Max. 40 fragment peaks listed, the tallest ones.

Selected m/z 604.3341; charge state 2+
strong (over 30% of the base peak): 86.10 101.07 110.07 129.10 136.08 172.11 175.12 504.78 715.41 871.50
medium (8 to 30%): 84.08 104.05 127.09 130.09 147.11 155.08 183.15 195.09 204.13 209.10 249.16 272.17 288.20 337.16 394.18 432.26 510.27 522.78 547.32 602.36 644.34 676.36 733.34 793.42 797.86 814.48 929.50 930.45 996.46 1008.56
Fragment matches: 175.12 (y1); 715.41 (y6); 814.48 (y7); 871.50 (y8); 1008.56 (y9); 504.78 (y9^2+); 337.16 (b3); 394.18 (b4); 101.07 (a1); 172.11 (a2); 195.09 (int HG); 209.10 (int AH); 86.10 (immonium L/I); 110.07 (immonium H)
Sequence: (cam)-AAHGVAEVLQR, 60%
Neutral mass: 1206.654 Da

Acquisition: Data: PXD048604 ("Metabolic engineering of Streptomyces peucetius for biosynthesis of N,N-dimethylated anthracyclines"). The sample material stems from Streptomyces peucetius subsp. caesius. The sample was digested using trypsin. The instrument in this experiment was Q Exactive HF; ions were fragmented by HCD.